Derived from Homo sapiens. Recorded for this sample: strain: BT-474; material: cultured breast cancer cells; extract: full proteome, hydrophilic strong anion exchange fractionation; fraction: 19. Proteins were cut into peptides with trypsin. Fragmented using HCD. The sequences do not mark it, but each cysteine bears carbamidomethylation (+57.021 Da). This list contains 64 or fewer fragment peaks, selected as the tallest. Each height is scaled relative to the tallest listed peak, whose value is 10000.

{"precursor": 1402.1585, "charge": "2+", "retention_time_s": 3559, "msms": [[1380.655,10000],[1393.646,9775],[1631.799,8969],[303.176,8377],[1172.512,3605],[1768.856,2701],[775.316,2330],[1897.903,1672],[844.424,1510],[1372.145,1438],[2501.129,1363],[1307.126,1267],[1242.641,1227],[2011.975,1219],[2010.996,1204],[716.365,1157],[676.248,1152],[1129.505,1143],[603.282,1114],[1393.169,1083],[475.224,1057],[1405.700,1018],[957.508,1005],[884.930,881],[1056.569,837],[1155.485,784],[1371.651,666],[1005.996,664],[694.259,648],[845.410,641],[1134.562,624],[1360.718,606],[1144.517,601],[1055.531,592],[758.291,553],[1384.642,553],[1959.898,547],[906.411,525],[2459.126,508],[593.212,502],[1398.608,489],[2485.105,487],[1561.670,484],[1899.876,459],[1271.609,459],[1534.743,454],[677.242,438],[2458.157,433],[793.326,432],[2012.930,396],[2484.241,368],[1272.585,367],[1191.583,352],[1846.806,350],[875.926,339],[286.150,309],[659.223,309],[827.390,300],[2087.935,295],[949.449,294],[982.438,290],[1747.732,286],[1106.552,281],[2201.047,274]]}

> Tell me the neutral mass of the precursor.
(m/z − 1.00728) × 2 = 2802.302 Da.

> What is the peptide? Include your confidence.
(carb)-FACNGTVIEHPEYGEVIQLQGDQR
ID confidence: 99%

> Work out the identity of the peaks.
286.150 -> y2-NH3, 303.176 -> y2, 475.224 -> y4, 593.212 -> b5, 603.282 -> y5, 676.248 -> b6-H2O, 694.259 -> b6, 716.365 -> y6, 775.316 -> b7-H2O, 793.326 -> b7, 844.424 -> y7, 875.926 -> y15-H2O^2+, 884.930 -> y15^2+, 906.411 -> b8, 949.449 -> y16^2+, 957.508 -> y8, 1005.996 -> y17^2+, 1055.531 -> y18^2+, 1056.569 -> y9, 1134.562 -> y20^2+, 1144.517 -> a10, 1155.485 -> b10-NH3, 1172.512 -> b10, 1191.583 -> y21^2+, 1242.641 -> y11, 1271.609 -> y22^2+, 1307.126 -> y23^2+, 1393.646 -> precursor-NH3^2+, 1398.608 -> b12, 1405.700 -> y12, 1534.743 -> y13, 1561.670 -> b13, 1631.799 -> y14, 1747.732 -> b15, 1768.856 -> y15, 1846.806 -> b16, 1897.903 -> y16, 1959.898 -> b17, 2010.996 -> y17, 2087.935 -> b18, 2501.129 -> b22